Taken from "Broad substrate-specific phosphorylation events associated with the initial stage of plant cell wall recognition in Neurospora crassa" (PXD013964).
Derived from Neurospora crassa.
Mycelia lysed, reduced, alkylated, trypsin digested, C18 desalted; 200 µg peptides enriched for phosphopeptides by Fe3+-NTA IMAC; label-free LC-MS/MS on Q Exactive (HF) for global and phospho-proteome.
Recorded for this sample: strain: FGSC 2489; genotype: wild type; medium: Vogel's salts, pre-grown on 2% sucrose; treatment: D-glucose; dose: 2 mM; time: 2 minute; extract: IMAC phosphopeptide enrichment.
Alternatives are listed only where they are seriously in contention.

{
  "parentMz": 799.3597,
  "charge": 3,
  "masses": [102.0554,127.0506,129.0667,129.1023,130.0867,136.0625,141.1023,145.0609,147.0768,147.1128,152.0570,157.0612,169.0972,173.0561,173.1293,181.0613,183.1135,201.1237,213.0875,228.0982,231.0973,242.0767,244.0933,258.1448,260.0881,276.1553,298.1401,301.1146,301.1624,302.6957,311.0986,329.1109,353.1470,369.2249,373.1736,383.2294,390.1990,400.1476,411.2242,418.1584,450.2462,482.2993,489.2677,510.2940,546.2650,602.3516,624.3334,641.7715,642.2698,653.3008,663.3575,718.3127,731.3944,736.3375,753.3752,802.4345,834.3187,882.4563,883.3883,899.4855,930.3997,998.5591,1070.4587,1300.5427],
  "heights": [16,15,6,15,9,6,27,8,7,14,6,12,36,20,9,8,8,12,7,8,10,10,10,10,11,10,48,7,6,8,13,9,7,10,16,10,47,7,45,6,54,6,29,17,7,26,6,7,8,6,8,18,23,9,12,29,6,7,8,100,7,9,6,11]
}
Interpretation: GDSSAGSRPDS(+79.97)ATEVPAELVNEK
ID confidence: highly likely, 85%
Other candidates: GDSSAGSRPDSAT(+79.97)EVPAELVNEK [less likely, 15%]
The site of the modification is ambiguous.
Chemical formula: C94H155N28O43P
Monoisotopic mass: 2395.0540 Da
Precursor mass error: +1.3 ppm
Intensity explained: 77%
Order not shown by the fragments: G1-D2, S4-A5, G6-R8, P9-D10, S11-E14
Labelled peaks under the best match:
102.0554 Imm-E
129.0667 int AG
129.1023 y1-H2O
130.0867 y1-NH3
141.1023 int PA-CO
145.0609 a2
147.1128 y1
169.0972 int PA
173.0561 b2
213.0875 int PD
231.0973 int TE
242.0767 b3-H2O
244.0933 int NE
258.1448 y2-H2O
260.0881 b3
276.1553 y2
298.1401 int PAE
301.1624 int GSR
329.1109 b4-H2O
373.1736 y3-NH3
390.1990 y3
400.1476 b5-H2O
411.2242 int PAEL
418.1584 b5
450.2462 y8++
489.2677 y4
510.2940 int PAELV
602.3516 y5
624.3334 int PAELVN
718.3127 b8
731.3944 y6
802.4345 y7
882.4563 y8-NH3
899.4855 y8
930.3997 b10
998.5591 y9
1070.4587 b12-H3PO4
1300.5427 b14-H3PO4